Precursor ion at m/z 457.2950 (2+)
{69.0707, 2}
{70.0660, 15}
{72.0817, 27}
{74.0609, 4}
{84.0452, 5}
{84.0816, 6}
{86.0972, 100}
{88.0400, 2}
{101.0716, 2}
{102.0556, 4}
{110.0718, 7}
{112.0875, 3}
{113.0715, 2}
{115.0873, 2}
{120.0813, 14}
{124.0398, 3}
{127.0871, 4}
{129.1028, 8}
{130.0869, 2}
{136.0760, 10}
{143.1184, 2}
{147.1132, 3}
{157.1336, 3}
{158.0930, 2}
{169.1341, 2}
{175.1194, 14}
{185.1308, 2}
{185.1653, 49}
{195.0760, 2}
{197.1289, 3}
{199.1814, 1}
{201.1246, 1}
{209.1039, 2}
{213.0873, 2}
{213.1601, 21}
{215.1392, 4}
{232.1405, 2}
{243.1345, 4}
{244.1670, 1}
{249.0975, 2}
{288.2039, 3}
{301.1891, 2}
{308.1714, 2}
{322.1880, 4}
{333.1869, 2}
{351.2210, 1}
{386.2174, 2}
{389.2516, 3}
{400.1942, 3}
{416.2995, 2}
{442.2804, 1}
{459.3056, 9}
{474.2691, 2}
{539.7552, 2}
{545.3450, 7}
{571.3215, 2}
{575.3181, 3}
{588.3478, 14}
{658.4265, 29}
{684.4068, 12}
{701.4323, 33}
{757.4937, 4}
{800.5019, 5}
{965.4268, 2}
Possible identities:
- LVLGKEVR | tentative
- LVIAAGTLR | speculative
Different peptides fit this precursor.
Measured neutral mass: 912.575 Da
Fragment assignments (best match): 72.08 is Imm-V, 84.05 is Imm-E-H2O, 84.08 is Imm-K-NH3, 86.10 is Imm-L/I, 102.06 is Imm-E, 112.09 is Imm-R-NH3, 158.09 is y1-NH3, 175.12 is y1, 185.17 is a2, 213.16 is b2, 351.22 is y6++, 571.32 is y5-NH3, 588.35 is y5, 684.41 is y6-NH3, 701.43 is y6, 800.50 is y7

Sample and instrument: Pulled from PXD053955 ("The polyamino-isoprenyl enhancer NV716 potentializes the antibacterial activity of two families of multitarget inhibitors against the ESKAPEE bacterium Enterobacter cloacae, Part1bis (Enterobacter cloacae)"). Origin (species): Enterobacter cloacae. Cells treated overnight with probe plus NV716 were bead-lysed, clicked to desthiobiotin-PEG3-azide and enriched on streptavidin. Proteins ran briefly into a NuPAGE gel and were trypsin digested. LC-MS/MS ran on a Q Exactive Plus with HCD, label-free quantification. Conditions of this sample: strain: ATCC 23355; material: cell lysate; extract: streptavidin enrichment of click-labelled proteins. Protein digestion was performed with trypsin. Measured on Q Exactive Plus. Peaks come from MaxQuant's processed lists, in which most multiply charged fragments are given as 1+.